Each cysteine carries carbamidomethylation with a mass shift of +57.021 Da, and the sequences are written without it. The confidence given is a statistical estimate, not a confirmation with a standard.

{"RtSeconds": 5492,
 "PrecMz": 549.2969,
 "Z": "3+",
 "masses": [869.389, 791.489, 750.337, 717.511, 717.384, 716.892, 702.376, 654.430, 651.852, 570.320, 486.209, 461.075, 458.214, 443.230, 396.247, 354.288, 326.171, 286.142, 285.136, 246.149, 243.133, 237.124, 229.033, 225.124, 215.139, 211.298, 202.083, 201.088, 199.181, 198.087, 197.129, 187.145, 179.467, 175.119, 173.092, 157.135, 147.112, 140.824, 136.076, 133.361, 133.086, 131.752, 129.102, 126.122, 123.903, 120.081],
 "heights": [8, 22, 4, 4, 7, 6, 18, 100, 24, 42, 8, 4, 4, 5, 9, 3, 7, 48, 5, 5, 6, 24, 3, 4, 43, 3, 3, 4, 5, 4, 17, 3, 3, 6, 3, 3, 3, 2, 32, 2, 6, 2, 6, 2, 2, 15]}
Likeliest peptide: ELTYSNFHPLLVGR (fairly confident, 90%)
Modifications: none
Chemical formula: C76H116N20O21
Explained intensity: 64%
Cleavages seen: 6 of 13
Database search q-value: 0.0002
Protein match: Lymphocyte antigen 75 (Ly75, Q60767)
Measured neutral mass: 1644.869 Da
Order taken from the database: E1-L2, S5-F7, P9-G13
Fragment annotation: 175.119 is y1; 654.430 is y6; 791.489 is y7; 396.247 is y7²⁺; 570.320 is y10²⁺; 651.852 is y11²⁺; 702.376 is y12²⁺; 243.133 is b2; 225.124 is b2-H2O; 326.171 is b3-H2O; 215.139 is a2; 202.083 is internal-SN; 285.136 is internal-FH; 486.209 is internal-SNFH; 120.081 is F immonium; 136.076 is Y immonium

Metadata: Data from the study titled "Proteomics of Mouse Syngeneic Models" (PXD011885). The sample was obtained from Mus musculus. Lysis in 100 mM sodium carbonate; 20,000 g pellet as membrane fraction solubilised in RIPA; FASP digestion with trypsin/LysC; nano-LC C18 EASY-Spray column on Q Exactive, label-free (LFQ). Sample conditions: strain: MC38; tumor type: colorectal cancer; extract: membrane-enriched fraction. For digestion, trypsin was used. The fragmentation method was HCD, and the measurements were made on Q Exactive.